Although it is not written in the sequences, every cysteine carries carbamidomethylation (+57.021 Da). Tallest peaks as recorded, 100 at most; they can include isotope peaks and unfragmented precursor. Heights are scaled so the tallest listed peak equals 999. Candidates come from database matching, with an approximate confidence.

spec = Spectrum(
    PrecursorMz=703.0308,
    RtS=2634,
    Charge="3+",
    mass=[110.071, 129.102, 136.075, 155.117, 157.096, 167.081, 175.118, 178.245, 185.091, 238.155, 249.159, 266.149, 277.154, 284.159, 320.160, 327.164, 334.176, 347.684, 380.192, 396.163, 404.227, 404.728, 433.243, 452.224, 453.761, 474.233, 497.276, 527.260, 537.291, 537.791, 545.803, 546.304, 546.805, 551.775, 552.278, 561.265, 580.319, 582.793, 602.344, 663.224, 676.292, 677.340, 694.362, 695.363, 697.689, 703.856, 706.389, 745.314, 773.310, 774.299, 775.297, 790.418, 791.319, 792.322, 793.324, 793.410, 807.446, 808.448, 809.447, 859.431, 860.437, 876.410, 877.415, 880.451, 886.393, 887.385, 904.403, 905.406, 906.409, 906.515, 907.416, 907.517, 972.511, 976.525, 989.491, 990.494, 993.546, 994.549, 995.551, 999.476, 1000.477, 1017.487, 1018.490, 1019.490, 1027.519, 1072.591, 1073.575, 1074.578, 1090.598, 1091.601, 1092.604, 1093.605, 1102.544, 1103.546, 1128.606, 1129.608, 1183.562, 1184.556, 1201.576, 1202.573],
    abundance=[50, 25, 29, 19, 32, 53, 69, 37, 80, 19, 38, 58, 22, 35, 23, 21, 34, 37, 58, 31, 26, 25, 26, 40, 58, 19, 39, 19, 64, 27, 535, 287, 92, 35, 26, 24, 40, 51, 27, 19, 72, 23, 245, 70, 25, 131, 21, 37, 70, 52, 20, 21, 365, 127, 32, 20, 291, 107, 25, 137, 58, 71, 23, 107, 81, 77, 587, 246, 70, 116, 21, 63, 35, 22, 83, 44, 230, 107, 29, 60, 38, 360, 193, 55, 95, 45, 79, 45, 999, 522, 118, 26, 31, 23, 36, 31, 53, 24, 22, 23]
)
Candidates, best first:
  (+26.02)-KGDFSDDLLPSVINNYKR (0.85)
  other (0.15)
PTMs: an acetaldehyde adduct on the N-terminus | Theoretical neutral mass: 2106.0746 Da | Precursor error: -1.9 ppm | Matched intensity: 86% | Measured neutral mass: 2106.071 Da | Stretches of unproven order: G2-D3, N15-K17
Fragment matches: 1090.598: y9; 904.403: b8; 545.803: y9^2; 1091.601: y9 M+1; 791.319: b7; 1017.487: b9; 807.446: y6; 546.304: y9^2 M+1; 905.406: b8 M+1; 694.362: y5; 993.546: y8; 1018.490: b9 M+1; 792.322: b7 M+1; 1092.604: y9 M+2; 906.515: y7; 808.448: y6 M+1; 994.549: y8 M+1; 546.805: y9^2 M+2; 989.491: a9; 886.393: b8-18; 185.091: internal-PS; 1073.575: y9-17; 887.385: b8-17; 676.292: b6; 876.410: a8; 906.409: b8 M+2; 695.363: y5 M+1; 773.310: b7-18; 175.118: y1; 537.291: y9-17^2; 907.517: y7 M+1; 999.476: b9-18; 453.761: y7^2; 266.149: internal-PSV-18; 1019.490: b9 M+2; 167.081: internal-PS-18; 1183.562: b11-18; 774.299: b7-17; 1074.578: y9-17 M+1; 1072.591: y9-18; 990.494: a9 M+1; 580.319: y4; 497.276: y8^2; 1000.477: b9-18 M+1; 347.684: y5^2; 284.159: internal-PSV; 157.096: internal-PS-28; 793.324: b7 M+2; 396.163: b7^2; 995.551: y8 M+2; 136.075: immonium Y; 602.344: y10^2; 537.791: y9-17^2 M+1; 1093.605: y9 M+3; 404.227: y6^2; 404.728: y6^2 M+1; 809.447: y6 M+2; 1184.556: b11-18 M+1; 561.265: b5; 1202.573: b11 M+1; 877.415: a8 M+1; 677.340: y5-17; 1201.576: b11; 976.525: y8-17; 790.418: y6-17; 907.416: b8 M+3; 327.164: b3; 775.297: b7-17 M+1; 474.233: b4; 155.117: b1

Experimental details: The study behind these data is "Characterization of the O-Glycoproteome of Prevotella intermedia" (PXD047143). Origin (species): Prevotella intermedia ATCC 25611 = DSM 20706. Sample conditions: strain: ATCC 25611. Enzymatic digestion was performed using trypsin. Instrument used: Orbitrap Fusion Lumos.